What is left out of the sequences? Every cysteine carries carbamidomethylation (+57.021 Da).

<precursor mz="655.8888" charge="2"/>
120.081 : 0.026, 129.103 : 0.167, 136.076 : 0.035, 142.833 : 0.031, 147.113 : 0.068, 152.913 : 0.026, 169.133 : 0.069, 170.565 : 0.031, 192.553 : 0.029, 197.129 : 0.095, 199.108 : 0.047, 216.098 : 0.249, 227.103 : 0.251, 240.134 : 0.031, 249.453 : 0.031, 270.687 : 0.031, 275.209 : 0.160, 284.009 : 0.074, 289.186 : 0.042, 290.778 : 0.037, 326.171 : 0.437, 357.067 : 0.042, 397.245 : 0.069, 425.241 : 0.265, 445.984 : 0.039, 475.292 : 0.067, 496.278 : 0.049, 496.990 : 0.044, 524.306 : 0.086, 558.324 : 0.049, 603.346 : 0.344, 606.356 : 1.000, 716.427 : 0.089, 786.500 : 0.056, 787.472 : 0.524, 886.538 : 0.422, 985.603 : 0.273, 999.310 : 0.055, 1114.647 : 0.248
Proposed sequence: VPEVVALGAAEKK
Estimated confidence: 99%
Other candidates: none in contention
Chemical formula: C59H103N15O18 | Protein: TNFAIP3-interacting protein 1 (TNIP1, Q15025) | Location: 290-302
Assignments: 129.103 [y1-H2O], 147.113 [y1], 169.133 [a2], 197.129 [b2], 199.108 [internal PE-CO], 227.103 [internal PE], 275.209 [y2], 326.171 [b3], 397.245 [a4], 425.241 [b4], 475.292 [y4], 496.278 [internal PEVVA], 524.306 [b5], 603.346 [y6], 606.356 [y12++], 716.427 [y7], 787.472 [y8], 886.538 [y9], 985.603 [y10], 1114.647 [y11]

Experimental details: Species: Homo sapiens. The digestion used trypsin. Fragmentation mode: HCD.